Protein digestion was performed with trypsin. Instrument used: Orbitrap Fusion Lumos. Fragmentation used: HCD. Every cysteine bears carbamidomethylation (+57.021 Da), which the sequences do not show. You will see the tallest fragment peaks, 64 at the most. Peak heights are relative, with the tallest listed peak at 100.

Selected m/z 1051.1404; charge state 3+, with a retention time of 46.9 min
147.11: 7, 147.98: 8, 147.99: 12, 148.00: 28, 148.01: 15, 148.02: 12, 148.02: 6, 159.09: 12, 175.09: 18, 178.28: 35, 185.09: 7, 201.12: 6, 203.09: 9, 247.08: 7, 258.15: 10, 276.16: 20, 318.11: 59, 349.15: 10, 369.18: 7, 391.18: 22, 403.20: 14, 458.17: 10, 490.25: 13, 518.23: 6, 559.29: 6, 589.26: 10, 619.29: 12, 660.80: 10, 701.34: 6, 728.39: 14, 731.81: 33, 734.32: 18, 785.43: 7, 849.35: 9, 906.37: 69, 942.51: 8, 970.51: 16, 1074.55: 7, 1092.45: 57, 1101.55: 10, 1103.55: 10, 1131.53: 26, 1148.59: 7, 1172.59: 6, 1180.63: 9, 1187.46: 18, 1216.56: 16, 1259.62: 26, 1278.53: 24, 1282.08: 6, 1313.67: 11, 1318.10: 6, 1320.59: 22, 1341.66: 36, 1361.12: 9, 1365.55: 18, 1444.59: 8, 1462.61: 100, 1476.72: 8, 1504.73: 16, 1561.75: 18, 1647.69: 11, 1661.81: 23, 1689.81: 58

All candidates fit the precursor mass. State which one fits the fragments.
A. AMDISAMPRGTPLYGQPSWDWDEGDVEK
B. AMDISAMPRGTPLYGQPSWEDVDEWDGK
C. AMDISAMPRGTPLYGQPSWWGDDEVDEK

The answer is AMDISAMPRGTPLYGQPSWWGDDEVDEK, option C. Matched ions (b and y): 21 for A, 19 for B and 26 for C.

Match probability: 99%
Identified fragments:
y12: 1462.61
y8: 906.37
b3: 318.11
b16: 1689.81
y9: 1092.45
b13: 1341.66
y12(2+): 731.81
b11: 1131.53
y10: 1278.53
a16: 1661.81
y3: 391.18
y2: 276.16
y6: 734.32
y11: 1365.55
a2: 175.09
b15: 1561.75
y21(2+): 1216.56
b14: 1504.73
int. ISAM: 403.20
y4: 490.25
imm W: 159.09
y5: 619.29
y14: 1647.69
a13: 1313.67
y2-H2O: 258.15
b6: 589.26
int. YGQ: 349.15
y7: 849.35
y24(2+): 1361.12
b2: 203.09
y12-H2O: 1444.59
int. PS: 185.09
y1: 147.11
int. MD: 247.08
int. IS: 201.12
b5: 518.23
y22(2+): 1282.08
int. PLYGQ: 559.29